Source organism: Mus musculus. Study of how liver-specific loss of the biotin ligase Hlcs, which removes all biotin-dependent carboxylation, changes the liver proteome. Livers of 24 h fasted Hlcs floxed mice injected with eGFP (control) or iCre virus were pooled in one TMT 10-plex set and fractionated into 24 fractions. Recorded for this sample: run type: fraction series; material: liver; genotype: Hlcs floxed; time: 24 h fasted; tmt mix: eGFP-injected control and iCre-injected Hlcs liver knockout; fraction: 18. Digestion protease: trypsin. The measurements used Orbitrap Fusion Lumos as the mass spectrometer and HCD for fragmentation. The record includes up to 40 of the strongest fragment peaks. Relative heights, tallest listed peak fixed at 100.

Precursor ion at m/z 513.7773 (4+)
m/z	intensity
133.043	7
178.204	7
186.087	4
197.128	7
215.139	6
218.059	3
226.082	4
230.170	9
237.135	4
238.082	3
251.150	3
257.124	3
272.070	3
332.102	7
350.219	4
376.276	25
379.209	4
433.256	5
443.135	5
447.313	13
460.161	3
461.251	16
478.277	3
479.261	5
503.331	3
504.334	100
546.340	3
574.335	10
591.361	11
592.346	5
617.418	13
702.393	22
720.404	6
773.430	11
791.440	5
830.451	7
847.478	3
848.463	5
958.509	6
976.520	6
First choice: EIVHIQAGQC(cam)GNQIGAK(tmt)
Match confidence: 50%
Competing matches: EIVHLQAGQC(cam)GNQIGAK(tmt) [50%]
Neutral mass: 2051.080 Da
Peak identities for the first candidate:
imm. C(cam) 133.043
internal-GQ 186.087
a2 215.139
internal-C(cam)G 218.059
tag ion 230.170
internal-VH 237.135
internal-HI 251.150
internal-QAG 257.124
internal-C(cam)GN 332.102
internal-IVH 350.219
y1 376.276
internal-HIQ 379.209
y2 447.313
internal-QC(cam)GN 460.161
b4-H2O 461.251
internal-VHIQ 478.277
b4 479.261
y3 504.334
b5-H2O 574.335
b5 592.346
y4 617.418
b6-H2O 702.393
b6 720.404
b7-H2O 773.430
b7 791.440
b8-H2O 830.451
b8 848.463
b9-H2O 958.509
b9 976.520